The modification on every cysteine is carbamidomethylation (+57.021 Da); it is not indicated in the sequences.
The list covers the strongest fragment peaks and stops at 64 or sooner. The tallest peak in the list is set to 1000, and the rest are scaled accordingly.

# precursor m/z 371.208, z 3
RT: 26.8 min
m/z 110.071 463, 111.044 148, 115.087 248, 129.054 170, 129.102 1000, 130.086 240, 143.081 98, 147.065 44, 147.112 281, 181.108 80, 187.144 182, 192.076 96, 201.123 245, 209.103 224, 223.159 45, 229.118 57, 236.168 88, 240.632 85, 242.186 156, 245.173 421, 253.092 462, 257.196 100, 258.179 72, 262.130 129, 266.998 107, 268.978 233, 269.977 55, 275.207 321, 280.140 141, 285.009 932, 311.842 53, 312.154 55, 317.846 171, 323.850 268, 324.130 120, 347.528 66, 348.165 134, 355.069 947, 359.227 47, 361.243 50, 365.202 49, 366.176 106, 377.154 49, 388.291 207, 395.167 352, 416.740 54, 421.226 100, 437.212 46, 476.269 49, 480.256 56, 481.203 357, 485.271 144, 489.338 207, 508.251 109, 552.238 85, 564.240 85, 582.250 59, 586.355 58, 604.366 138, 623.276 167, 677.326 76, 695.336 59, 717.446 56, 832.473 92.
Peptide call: AAHDLDTLKK
Confidence in the match: confident
PTMs: none
Chemical formula: C48H82N14O16
Theoretical neutral mass: 1110.6033 Da
Bond coverage: 9 of 9
Protein: Dual specificity protein phosphatase 19 (DUSP19, Q8WTR2)
Residues: 80-89
Species: Homo sapiens
Precursor neutral mass: 1110.602 Da
Order not shown by the fragments: none
Fragment ions: 110.071 [immonium H], 115.087 [a2], 129.102 [y1-H2O], 130.086 [y1-NH3], 143.081 [b2], 147.112 [y1], 236.168 [y4-H2O++], 245.173 [y4++], 257.196 [y2-H2O], 258.179 [y2-NH3], 262.130 [b3-H2O], 275.207 [y2], 280.140 [b3], 323.850 [y8+++], 324.130 [internal-AHD], 347.528 [y9+++], 359.227 [y6++], 365.202 [p-H2O+++], 366.176 [internal-HDL], 377.154 [b4-H2O], 388.291 [y3], 395.167 [b4], 416.740 [y7++], 437.212 [internal-AHDL], 476.269 [y8-H2O++], 480.256 [a5], 481.203 [internal-HDLD], 485.271 [y8++], 489.338 [y4], 508.251 [b5], 586.355 [y5-H2O], 604.366 [y5], 623.276 [b6], 717.446 [y6], 832.473 [y7]

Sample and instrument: The sample originates from Homo sapiens. Fragmentation type: HCD.